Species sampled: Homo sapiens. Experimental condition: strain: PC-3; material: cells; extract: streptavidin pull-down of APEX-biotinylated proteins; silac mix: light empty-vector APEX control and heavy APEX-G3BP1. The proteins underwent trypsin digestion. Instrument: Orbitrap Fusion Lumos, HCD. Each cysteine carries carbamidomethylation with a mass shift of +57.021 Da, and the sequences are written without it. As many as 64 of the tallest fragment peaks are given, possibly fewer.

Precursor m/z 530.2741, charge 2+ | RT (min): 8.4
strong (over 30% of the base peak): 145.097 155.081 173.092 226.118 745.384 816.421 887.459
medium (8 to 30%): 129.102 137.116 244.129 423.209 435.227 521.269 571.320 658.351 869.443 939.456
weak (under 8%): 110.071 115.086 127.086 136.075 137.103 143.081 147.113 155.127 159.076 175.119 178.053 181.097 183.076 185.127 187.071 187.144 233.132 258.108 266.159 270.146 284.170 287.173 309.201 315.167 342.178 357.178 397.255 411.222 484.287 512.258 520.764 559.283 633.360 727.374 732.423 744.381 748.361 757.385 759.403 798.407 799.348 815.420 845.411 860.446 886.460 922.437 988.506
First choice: QATSISSETK[Label:13C(6)15N(2)]
Confidence: weak
Runners-up: none
Neutral mass: 1058.534 Da
Peak annotations: 155.127 (y1+), 559.283 (y5+), 759.403 (y7+), 860.446 (y8+), 137.116 (y1-H2O+), 183.076 (b2-NH3+), 521.269 (p-H2O++)